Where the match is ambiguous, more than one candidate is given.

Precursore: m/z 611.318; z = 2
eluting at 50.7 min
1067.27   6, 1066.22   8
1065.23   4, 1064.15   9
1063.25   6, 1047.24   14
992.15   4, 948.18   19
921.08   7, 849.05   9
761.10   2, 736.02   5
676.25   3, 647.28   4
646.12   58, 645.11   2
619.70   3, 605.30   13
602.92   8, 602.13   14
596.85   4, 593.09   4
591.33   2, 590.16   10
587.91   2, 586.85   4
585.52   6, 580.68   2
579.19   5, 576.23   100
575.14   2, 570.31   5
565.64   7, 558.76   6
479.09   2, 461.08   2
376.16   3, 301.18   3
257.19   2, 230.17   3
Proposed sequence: [+229.1629]-AC[+57.0215]DC[+57.0215]LVVR
Conf.: 0.99
Modifications: a TMT 6/10/11-plex tag on the N-terminus, carbamidomethylation on C2 and carbamidomethylation on C4
Formula: C47[13C]4H89N14[15N]O15S2
Calculated monoisotopic mass: 1220.6209 Da
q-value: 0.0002
Organism: Mus musculus
Residues the ladder does not order: A1-C2
Ion assignments: 576.23 = b3, 602.13 = precursor-H2O++, 646.12 = y5, 647.28 = y5 isotope, 736.02 = b4, 761.10 = y6, 849.05 = b5, 948.18 = b6, 1047.24 = b7

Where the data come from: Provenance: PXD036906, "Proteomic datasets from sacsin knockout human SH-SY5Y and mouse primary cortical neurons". Sample organism: Mus musculus. Cleavage enzyme: trypsin. MS/MS fragmentation: CID. Low-resolution MS/MS; allow 0.5 m/z on fragment masses.